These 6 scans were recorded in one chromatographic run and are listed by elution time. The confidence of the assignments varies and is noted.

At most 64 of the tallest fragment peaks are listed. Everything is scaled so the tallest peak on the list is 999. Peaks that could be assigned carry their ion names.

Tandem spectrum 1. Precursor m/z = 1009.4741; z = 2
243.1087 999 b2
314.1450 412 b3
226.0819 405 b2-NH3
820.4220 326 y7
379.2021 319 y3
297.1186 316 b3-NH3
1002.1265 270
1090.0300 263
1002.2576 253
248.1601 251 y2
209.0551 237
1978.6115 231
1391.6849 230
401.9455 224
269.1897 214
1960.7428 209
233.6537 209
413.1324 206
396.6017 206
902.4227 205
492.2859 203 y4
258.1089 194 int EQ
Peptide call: NQAQGEDVEQVQEAIMTK
Certainty: 0.90
Other possibilities: none
Formula: C82H136N24O33S
Backbone bonds with an ion: 6 of 17
Protein: magnesium chelatase (bchH-3, H2VFJ9)
Residues: 659-676
Measured neutral mass: 2016.934 Da

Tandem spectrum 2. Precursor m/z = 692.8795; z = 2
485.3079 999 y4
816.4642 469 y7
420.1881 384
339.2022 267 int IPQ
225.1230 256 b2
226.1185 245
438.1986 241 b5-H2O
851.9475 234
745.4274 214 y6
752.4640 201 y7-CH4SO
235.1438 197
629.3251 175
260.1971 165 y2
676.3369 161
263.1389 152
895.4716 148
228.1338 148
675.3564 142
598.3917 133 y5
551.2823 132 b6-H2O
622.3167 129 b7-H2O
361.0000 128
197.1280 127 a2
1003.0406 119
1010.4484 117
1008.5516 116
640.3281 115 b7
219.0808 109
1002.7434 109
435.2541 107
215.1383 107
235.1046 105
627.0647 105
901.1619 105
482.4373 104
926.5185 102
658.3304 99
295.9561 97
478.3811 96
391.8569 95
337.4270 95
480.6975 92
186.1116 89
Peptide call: [Gln->pyro-Glu]-QLGSSLAM[Oxidation]IPQLK
Certainty: 0.99
Other possibilities: none
Formula: C61H105N15O19S
Backbone bonds with an ion: 6 of 12
Protein: DNA mismatch repair protein MutS (mutS, Q8KCC0)
Residues: 381-393
Measured neutral mass: 1383.744 Da

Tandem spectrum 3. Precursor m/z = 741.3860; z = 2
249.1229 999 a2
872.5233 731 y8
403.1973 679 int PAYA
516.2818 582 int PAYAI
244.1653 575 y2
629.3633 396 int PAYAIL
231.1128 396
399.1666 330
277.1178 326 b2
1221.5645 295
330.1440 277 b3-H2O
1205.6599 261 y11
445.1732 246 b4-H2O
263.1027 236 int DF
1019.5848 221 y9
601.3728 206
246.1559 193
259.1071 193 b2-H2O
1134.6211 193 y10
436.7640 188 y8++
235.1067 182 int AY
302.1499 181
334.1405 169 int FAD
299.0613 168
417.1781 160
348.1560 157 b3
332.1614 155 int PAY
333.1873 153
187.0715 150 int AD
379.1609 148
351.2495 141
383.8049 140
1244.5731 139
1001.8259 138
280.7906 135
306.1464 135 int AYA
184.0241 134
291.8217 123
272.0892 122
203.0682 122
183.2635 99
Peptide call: EFADFPAYAILPK
Certainty: 0.90
Other possibilities: none
Formula: C73H104N14O19
Backbone bonds with an ion: 5 of 12
Protein: Photosystem P840 reaction center, large subunit (CT2020, Q8KAY0)
Residues: 345-357
Measured neutral mass: 1480.757 Da

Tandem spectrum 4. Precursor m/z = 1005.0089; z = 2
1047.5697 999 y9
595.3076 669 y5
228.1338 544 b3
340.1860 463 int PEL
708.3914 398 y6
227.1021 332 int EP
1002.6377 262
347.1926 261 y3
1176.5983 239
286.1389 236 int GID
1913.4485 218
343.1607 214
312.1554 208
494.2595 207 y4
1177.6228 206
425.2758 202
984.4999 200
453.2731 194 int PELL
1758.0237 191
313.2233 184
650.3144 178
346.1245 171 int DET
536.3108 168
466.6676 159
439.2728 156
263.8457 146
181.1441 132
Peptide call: GLGIDETFEPELLTFAEK
Certainty: 0.90
Other possibilities: none
Formula: C92H141N19O31
Backbone bonds with an ion: 6 of 17
Protein: Ribonuclease R (rnr, Q8KF23)
Residues: 219-236
Measured neutral mass: 2008.003 Da

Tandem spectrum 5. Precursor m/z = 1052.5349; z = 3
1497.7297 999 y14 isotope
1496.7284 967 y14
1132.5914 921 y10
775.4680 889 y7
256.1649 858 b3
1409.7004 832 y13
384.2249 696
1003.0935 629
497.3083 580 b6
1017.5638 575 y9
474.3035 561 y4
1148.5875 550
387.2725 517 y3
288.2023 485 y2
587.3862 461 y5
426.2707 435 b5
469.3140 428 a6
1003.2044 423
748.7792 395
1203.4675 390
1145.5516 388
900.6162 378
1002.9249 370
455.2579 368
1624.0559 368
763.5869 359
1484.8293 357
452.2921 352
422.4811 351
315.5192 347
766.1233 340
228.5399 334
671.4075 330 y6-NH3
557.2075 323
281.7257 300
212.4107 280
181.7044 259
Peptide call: AALIGALAEGTTEISNFSGGYDNQSTLSVLR
Certainty: 0.90
Other possibilities: none
Formula: C136H219N37O49
Backbone bonds with an ion: 12 of 30
Protein: 3-phosphoshikimate 1-carboxyvinyltransferase (aroA, Q8KB71)
Residues: 21-51
Measured neutral mass: 3154.583 Da

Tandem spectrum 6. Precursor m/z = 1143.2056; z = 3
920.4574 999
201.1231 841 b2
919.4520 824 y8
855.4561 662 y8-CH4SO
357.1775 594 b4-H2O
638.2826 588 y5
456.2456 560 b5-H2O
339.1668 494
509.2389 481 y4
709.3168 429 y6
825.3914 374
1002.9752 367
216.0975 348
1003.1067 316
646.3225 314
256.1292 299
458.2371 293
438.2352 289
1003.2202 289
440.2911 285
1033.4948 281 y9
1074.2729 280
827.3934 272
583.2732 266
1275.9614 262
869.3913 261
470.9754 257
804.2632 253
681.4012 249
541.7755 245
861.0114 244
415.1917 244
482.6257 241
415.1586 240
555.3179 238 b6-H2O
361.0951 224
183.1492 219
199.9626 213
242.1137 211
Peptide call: TVSSVVSSFFATSQLSQFM[Oxidation]DQTNPLAEM[Oxidation]TNK
Certainty: 0.60
Other possibilities: other (0.40)
Measured neutral mass: 3426.595 Da

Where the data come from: Species of origin: Chlorobaculum tepidum TLS. The sample: material: whole cell lysate; time: 40 hours post incubation. Proteolysis was carried out with trypsin. Note that fragmentation was by HCD.